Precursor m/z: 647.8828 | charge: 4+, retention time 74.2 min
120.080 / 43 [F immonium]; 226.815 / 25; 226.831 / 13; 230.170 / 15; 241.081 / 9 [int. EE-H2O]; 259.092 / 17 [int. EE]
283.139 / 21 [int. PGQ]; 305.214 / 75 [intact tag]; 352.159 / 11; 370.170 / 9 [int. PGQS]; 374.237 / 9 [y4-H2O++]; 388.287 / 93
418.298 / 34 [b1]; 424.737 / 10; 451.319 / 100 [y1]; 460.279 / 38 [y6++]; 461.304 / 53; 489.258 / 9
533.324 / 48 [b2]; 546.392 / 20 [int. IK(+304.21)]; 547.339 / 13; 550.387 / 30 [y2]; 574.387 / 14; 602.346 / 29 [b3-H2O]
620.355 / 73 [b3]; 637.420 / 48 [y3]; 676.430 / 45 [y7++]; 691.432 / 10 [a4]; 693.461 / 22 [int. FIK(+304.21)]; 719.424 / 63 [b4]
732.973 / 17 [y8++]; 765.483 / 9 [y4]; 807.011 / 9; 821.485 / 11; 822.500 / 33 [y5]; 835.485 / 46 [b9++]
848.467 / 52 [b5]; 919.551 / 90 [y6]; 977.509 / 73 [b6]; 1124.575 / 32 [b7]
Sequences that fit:
* (+304.21)-IN(+0.98)SVEEFIK(+304.21)PGQSVK(+304.21)	near certain
Monoisotopic mass: 2587.5043 Da | Precursor error: -0.8 ppm | Explained intensity: 80% | Bonds covered: 14 of 14 | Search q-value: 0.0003 | From protein: Small ribosomal subunit protein bS1 (rpsA, Q6MP05) | Organism: Bdellovibrio bacteriovorus | Measured neutral mass: 2587.502 Da

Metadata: Proteolysis was carried out with trypsin. Tandem mass spectra were obtained on Orbitrap Fusion Lumos.